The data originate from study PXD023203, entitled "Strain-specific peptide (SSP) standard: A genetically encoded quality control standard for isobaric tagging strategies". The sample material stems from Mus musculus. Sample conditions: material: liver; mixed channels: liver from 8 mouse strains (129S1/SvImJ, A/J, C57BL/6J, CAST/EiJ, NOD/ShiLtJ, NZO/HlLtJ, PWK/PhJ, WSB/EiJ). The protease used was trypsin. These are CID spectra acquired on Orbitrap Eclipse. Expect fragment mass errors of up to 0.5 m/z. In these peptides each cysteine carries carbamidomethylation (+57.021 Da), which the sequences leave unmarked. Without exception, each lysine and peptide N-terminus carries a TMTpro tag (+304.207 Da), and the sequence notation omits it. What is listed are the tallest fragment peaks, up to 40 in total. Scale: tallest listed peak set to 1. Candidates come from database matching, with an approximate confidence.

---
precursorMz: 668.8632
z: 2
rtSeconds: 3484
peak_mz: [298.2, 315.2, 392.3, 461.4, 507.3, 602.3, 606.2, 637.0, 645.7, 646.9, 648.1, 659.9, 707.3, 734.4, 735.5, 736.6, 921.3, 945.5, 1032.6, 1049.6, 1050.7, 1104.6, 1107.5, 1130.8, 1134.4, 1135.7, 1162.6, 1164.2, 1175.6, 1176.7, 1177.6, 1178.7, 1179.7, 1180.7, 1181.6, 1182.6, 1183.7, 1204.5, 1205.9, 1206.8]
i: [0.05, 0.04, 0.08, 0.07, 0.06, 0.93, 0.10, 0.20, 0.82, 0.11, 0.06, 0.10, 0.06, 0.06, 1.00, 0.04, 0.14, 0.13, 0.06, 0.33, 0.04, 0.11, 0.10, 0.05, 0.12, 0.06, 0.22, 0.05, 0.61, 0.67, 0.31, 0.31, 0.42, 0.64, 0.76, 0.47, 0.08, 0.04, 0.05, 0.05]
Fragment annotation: 392.3 [b1]; 507.3 [b2]; 602.3 [y4]; 606.2 [b3]; 659.9 [p-18^2]; 707.3 [a4]; 735.5 [b4]; 736.6 [b4 isotope]; 921.3 [b5]; 945.5 [y7]; 1032.6 [b6-17]; 1049.6 [b6]; 1050.7 [b6 isotope]; 1162.6 [b7]
Candidate peptides: {"SS(fo)VEWQIR": "very likely"}
Modified residues: formylation on S2 | Theoretical neutral mass: 1335.7108 Da | Share of listed intensity explained: 35% | Organism: Mus musculus | Residues whose order the peaks leave open: none